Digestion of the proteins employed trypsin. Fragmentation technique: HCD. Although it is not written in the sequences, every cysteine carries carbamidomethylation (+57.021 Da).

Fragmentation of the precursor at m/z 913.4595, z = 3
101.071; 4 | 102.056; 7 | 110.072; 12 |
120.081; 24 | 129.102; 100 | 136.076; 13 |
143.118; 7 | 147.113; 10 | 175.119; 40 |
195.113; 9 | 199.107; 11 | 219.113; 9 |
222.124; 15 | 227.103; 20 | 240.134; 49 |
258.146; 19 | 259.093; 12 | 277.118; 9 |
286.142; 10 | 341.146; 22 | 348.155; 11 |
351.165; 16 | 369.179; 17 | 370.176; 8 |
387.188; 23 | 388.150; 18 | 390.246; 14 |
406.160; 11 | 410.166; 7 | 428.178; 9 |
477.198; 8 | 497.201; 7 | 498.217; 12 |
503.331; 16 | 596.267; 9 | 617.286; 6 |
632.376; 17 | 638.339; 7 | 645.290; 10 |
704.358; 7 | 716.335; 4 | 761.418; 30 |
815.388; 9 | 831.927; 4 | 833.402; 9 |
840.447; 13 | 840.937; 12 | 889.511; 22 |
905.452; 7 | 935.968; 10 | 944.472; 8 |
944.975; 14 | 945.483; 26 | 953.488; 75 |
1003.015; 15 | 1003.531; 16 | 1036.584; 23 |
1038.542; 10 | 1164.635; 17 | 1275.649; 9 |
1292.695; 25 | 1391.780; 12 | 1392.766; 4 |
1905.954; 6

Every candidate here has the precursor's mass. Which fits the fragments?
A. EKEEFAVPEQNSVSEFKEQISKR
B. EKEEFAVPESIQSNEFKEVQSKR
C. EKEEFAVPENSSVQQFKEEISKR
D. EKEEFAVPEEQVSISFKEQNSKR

C

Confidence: 99%
Labelled peaks:
ion	m/z
y1	175.12
y3	390.25
y4	503.33
y5	632.38
y6	761.42
y7	889.51
y8	1036.58
y9	1164.64
y10	1292.70
y11	1391.78
y14 2+	840.45
y16	1905.95
y16 2+	953.49
y17 2+	1003.02
y18 2+	1038.54
b2	258.15
b3	387.19
b7	833.40
y10-NH3	1275.65
y10-NH3 2+	638.34
y14-NH3 2+	831.93
y16-H2O 2+	944.47
y16-NH3 2+	944.98
b2-H2O	240.13
b3-H2O	369.18
b4-H2O	498.22
b5-H2O	645.29
b6-H2O	716.34
b7-H2O	815.39
a1	102.06
internal PE-CO	199.11
internal FA	219.11
internal PE	227.10
internal EE	259.09
internal EF	277.12
internal PEN	341.15
internal EFA	348.16
internal EEF-H2O	388.15
internal EEF	406.16
internal PENS	428.18
internal EEFA	477.20
imm. Q	101.07
imm. F	120.08
y16-NH3 2+ 13C	945.48